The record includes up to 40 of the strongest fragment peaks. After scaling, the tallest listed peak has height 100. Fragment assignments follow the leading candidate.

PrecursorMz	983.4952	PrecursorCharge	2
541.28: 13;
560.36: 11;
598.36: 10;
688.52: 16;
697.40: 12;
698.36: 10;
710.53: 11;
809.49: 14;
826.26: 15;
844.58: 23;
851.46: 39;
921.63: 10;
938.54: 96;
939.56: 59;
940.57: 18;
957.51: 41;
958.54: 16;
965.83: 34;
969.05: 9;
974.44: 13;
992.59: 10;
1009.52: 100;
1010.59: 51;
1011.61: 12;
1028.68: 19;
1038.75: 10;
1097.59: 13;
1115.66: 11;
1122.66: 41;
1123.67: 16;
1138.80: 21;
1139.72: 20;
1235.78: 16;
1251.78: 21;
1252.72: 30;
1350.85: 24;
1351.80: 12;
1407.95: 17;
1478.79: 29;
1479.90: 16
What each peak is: 1009.52 y8, 938.54 y7, 939.56 y7 isotope, 1010.59 y8 isotope, 1122.66 y9, 957.51 b9, 851.46 y6, 1478.79 y12, 1350.85 y11, 844.58 b8, 1028.68 b10, 1123.67 y9 isotope, 688.52 y5, 958.54 b9 isotope, 1479.90 y12 isotope, 1235.78 y10, 974.44 parent-H2O++, 1097.59 b11-H2O, 1351.80 y11 isotope, 560.36 y4, 1115.66 b11, 598.36 b6-H2O, 992.59 y8-NH3
First choice: DTGTIQDLLASYQLE(cam)NK
Confidence: moderate, 70%

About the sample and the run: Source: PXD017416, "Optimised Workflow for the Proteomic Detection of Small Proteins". Organism: Bacillus subtilis subsp. subtilis str. 168. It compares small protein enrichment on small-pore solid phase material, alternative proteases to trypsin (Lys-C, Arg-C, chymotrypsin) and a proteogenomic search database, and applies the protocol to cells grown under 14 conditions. Sample conditions: strain: 168 trp+; material: cells (intracellular proteins); extract: Lys-C digest; method: LTQ Orbitrap Elite, CID. Enzyme used for proteolysis: trypsin. Fragment ions were generated by CID. Fragments were measured at unit resolution, so match them within 0.5 m/z.